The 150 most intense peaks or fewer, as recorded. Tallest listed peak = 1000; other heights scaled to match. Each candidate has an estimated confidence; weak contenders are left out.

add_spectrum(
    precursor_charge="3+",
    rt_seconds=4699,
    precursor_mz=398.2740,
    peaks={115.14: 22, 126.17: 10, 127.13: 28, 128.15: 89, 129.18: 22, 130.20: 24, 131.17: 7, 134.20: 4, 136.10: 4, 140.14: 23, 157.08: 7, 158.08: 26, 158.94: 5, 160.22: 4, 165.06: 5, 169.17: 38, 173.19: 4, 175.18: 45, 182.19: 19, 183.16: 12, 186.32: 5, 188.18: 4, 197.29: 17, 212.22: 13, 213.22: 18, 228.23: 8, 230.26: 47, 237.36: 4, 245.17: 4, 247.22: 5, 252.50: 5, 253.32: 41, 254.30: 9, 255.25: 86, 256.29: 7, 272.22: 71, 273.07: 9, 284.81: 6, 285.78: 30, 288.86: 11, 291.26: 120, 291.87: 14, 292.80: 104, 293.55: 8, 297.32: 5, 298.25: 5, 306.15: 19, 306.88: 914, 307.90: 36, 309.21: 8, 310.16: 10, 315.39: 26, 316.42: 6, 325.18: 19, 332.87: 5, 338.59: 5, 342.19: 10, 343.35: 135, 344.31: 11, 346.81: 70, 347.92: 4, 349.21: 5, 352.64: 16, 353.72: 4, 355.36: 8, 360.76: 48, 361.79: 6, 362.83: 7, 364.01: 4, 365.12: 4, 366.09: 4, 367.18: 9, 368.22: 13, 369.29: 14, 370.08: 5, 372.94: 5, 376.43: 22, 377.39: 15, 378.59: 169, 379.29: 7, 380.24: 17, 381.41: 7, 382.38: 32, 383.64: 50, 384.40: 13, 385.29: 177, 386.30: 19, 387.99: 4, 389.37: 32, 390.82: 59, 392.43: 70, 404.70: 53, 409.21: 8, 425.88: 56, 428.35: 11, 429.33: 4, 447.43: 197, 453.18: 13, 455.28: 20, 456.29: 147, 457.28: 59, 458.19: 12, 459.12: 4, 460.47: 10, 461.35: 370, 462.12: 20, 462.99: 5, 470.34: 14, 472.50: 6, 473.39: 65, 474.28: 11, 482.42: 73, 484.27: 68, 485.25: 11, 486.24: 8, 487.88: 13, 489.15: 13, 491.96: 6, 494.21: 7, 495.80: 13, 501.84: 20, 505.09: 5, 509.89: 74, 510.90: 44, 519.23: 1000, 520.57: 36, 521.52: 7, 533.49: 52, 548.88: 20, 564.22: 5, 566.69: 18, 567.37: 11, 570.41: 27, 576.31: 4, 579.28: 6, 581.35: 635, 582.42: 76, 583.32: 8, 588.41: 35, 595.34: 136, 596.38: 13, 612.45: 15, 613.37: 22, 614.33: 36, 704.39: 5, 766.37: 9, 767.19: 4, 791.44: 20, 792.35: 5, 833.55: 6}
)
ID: (+229.16)-ILRPVLPR
Assignment confidence: high, 99%
Error: -1.4 ppm
Bond coverage: 7 of 7
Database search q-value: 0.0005
Organism: Paratrimastix pyriformis
Precursor neutral mass: 1191.800 Da
Explained peaks: 306.88: b3++; 581.35: y5; 461.35: b6++; 385.29: y3; 456.29: b2; 595.34: b3-NH3; 343.35: b1; 291.26: y5++; 255.25: y2-NH3; 582.42: y5 13C; 509.89: b7++; 272.22: y2; 484.27: y4; 457.28: b2 13C; 425.88: y7++; 175.18: y1; 386.30: y3 13C; 596.38: b3-NH3 13C; 485.25: y4 13C

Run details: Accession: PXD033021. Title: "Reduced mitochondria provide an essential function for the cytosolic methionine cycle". Biological source: Paratrimastix pyriformis. Sample details: material: cells; tmt channels: differential centrifugation subcellular fractions (LOPIT). Digestion of the proteins employed trypsin. Instrument: Orbitrap Fusion (fragmentation by CID). Fragment tolerance: 0.5 m/z.